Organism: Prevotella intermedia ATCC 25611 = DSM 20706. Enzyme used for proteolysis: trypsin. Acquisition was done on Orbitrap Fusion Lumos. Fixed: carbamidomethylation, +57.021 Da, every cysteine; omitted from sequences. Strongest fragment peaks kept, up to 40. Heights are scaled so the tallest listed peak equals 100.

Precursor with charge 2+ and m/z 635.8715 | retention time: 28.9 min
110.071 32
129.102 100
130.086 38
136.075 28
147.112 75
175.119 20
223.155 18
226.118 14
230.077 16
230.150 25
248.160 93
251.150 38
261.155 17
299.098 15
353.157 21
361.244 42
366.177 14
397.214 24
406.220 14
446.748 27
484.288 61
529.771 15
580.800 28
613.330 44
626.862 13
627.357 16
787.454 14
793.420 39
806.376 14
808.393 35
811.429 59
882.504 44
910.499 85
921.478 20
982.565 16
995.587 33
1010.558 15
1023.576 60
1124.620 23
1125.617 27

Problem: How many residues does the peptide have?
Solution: The peptide has 11 residues.

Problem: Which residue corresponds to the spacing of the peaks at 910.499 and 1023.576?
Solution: Here the gap is 113.077, a match for leucine or isoleucine (L/I) with its residue mass of 113.084.

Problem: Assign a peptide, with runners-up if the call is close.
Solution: RIVDEPTVLTK
Chance of being right: 99%

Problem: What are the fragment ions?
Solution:
  129.102 y1-H2O
  130.086 y1-NH3
  147.112 y1
  230.150 y2-H2O
  248.160 y2
  361.244 y3
  397.214 b7-H2O^2+
  406.220 b7^2+
  446.748 b8-H2O^2+
  484.288 b4
  613.330 b5
  626.862 parent-H2O^2+
  627.357 parent-NH3^2+
  787.454 y7
  793.420 b7-H2O
  811.429 b7
  882.504 a8
  910.499 b8
  995.587 a9
  1023.576 b9
  1124.620 b10
  1125.617 b10 isotope

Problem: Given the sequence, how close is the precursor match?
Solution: That is an error of -0.6 ppm, since the calculated m/z is 635.8719.